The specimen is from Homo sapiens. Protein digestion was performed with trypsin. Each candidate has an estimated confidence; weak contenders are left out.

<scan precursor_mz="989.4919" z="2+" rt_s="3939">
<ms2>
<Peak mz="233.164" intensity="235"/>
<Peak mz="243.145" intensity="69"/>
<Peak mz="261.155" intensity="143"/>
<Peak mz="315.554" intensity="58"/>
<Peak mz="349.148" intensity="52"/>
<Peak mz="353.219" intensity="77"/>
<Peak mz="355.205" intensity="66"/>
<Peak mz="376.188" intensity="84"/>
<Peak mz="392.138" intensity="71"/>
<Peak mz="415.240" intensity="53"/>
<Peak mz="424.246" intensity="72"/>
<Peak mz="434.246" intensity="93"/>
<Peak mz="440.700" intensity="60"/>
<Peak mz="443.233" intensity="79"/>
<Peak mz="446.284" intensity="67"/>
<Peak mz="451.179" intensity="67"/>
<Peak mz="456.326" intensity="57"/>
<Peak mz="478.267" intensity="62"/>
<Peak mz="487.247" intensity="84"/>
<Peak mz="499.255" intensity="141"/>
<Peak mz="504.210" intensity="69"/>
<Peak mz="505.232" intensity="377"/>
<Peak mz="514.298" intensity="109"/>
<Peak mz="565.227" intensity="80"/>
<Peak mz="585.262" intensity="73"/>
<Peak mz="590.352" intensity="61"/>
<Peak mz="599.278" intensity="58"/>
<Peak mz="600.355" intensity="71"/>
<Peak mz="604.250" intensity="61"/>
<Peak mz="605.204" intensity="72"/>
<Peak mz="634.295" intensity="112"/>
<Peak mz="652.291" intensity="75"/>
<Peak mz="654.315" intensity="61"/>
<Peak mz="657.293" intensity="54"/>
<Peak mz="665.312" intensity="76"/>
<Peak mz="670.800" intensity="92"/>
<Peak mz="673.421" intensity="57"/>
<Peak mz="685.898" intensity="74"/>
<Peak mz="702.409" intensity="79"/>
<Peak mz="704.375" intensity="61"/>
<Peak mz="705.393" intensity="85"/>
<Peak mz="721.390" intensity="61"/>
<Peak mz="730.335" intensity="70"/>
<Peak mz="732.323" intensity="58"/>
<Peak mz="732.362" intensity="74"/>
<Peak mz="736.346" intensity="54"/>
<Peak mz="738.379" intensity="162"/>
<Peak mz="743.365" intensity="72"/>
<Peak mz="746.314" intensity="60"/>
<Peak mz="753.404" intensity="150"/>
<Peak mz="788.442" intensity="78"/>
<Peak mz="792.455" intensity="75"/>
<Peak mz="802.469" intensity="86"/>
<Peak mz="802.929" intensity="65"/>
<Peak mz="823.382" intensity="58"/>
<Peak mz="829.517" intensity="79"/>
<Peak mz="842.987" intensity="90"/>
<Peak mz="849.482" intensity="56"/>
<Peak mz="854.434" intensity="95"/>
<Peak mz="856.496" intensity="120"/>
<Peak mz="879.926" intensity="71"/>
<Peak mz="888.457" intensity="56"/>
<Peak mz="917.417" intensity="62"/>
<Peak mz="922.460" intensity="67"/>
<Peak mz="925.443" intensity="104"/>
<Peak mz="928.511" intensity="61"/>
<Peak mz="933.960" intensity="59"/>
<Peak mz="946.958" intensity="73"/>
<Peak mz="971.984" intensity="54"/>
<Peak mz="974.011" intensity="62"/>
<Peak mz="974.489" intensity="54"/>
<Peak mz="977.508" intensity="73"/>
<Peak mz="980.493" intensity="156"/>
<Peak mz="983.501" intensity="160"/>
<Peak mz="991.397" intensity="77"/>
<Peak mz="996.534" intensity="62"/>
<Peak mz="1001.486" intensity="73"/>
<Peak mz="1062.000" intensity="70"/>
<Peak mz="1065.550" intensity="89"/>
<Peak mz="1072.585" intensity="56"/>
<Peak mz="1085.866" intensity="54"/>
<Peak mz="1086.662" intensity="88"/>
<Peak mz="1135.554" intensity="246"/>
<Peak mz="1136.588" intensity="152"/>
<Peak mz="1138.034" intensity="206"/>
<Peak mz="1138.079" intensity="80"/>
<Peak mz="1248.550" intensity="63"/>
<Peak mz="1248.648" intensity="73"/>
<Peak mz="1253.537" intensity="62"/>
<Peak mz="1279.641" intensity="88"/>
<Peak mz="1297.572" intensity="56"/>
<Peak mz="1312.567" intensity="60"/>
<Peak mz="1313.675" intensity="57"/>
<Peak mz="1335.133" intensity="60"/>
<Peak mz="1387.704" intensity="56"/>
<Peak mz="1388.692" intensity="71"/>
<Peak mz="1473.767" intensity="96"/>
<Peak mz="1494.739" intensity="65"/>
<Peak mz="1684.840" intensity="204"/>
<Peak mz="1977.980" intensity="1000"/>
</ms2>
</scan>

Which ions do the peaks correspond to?
704.38 = y6, 977.51 = y8 +LC(cam), 1135.55 = y10 +AS, 1248.65 = y11 +L, 1473.77 = y13 +PQ, 261.16 = b2 +LF, 376.19 = b3 +D, 505.23 = b4 +E, 730.34 = b6 +PQ, 1001.49 = b9 +LAS, 1387.70 = b12 +LC(cam)L, 243.15 = b2-H2O, 983.50 = b9-H2O, 233.16 = a2, 980.49 = prec-H2O++, 1977.98 = prec

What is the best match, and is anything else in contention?
LFDEPQLASLC(cam)LDTIDK
Estimated confidence: 99%